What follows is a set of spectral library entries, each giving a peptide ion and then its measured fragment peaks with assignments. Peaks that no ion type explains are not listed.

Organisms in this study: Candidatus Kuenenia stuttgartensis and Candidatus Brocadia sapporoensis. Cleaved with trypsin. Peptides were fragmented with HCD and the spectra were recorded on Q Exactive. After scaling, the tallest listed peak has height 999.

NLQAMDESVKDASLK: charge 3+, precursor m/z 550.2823
MZ=129.103; height=999; annotation=y1-H2O
MZ=130.087; height=318; annotation=y1-NH3
MZ=147.113; height=371; annotation=y1
MZ=200.140; height=682; annotation=a2
MZ=201.124; height=410; annotation=y4-NH3++
MZ=228.135; height=133; annotation=b2
MZ=260.198; height=116; annotation=y2
MZ=418.267; height=91; annotation=y4
MZ=515.284; height=88; annotation=y5-H2O
MZ=533.300; height=90; annotation=y5
MZ=546.286; height=89; annotation=y10++
MZ=661.389; height=89; annotation=y6
MZ=702.844; height=111; annotation=y13-NH3++
Confidence: 99%

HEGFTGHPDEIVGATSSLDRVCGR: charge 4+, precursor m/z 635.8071
MZ=175.120; height=152; annotation=y1
MZ=185.093; height=116; annotation=int(PD-CO)
MZ=201.124; height=101; annotation=int(SL)
MZ=213.088; height=299; annotation=int(PD)
MZ=215.140; height=69; annotation=int(EI-CO)
MZ=239.115; height=239; annotation=a2
MZ=243.135; height=60; annotation=int(EI)
MZ=245.077; height=93; annotation=int(DE)
MZ=249.099; height=192; annotation=b2-H2O
MZ=267.110; height=451; annotation=b2
MZ=295.664; height=283; annotation=y5++
MZ=342.131; height=542; annotation=int(PDE)
MZ=358.162; height=79; annotation=int(DEI)
MZ=383.669; height=110; annotation=b7++
MZ=434.220; height=103; annotation=y4
MZ=443.208; height=69; annotation=a4
MZ=455.216; height=214; annotation=int(PDEI)
MZ=471.202; height=63; annotation=b4
MZ=489.710; height=130; annotation=b9++
MZ=554.228; height=325; annotation=b10++
MZ=582.798; height=84; annotation=y11++
MZ=590.324; height=162; annotation=y5
MZ=592.299; height=74; annotation=y17+++
MZ=601.274; height=141; annotation=a6
MZ=610.773; height=85; annotation=b11++
MZ=611.313; height=679; annotation=y12++
MZ=629.269; height=385; annotation=b6
MZ=660.840; height=810; annotation=y13++
MZ=688.324; height=71; annotation=y6-NH3
MZ=717.380; height=328; annotation=y14++
MZ=738.334; height=315; annotation=a7
MZ=748.316; height=87; annotation=b7-H2O
MZ=758.710; height=83; annotation=y22+++
MZ=759.041; height=153; annotation=y22+++ iso1
MZ=766.328; height=294; annotation=b7
MZ=772.897; height=95; annotation=y15-H2O++
MZ=773.402; height=98; annotation=y15-H2O++ iso1
MZ=781.904; height=491; annotation=y15++
MZ=801.724; height=89; annotation=y23+++
MZ=839.418; height=387; annotation=y16++
MZ=879.439; height=119; annotation=y17-NH3++
MZ=887.944; height=999; annotation=y17++
MZ=975.471; height=80; annotation=y9-NH3
MZ=1076.514; height=66; annotation=y10-NH3
MZ=1204.583; height=103; annotation=y12-NH3
Confidence: 99%